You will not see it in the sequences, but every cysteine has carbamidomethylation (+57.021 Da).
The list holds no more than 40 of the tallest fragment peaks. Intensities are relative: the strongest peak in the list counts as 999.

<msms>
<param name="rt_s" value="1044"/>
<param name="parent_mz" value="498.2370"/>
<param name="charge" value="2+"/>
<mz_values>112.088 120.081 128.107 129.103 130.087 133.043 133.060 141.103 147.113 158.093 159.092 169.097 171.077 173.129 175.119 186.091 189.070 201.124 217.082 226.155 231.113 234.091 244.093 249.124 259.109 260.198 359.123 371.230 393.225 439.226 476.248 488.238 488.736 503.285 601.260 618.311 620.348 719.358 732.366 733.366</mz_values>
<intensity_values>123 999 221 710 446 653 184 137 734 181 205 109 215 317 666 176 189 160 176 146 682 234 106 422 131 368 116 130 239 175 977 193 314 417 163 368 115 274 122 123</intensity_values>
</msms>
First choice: EFTDDQLK
Certainty: very strong, 99%
Competing matches: nothing close
PTMs: none | Molecular formula: C43H66N10O17 | Monoisotopic mass: 994.4607 Da | Mass error: -1.3 ppm | Intensity explained: 41% | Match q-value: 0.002 | Order taken from the database: E1-F2, D5-Q6
Annotation: 120.081 = imm(F); 129.103 = y1-H2O; 130.087 = y1-NH3; 147.113 = y1; 249.124 = a2; 259.109 = b2-H2O; 260.198 = y2; 359.123 = int DDQ; 371.230 = y3-NH3; 503.285 = y4; 618.311 = y5; 719.358 = y6

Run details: Sample source (organism): Salmo salar. Recorded for this sample: material: blood serum. Proteolysis was carried out with trypsin. Instrument: Q Exactive, HCD.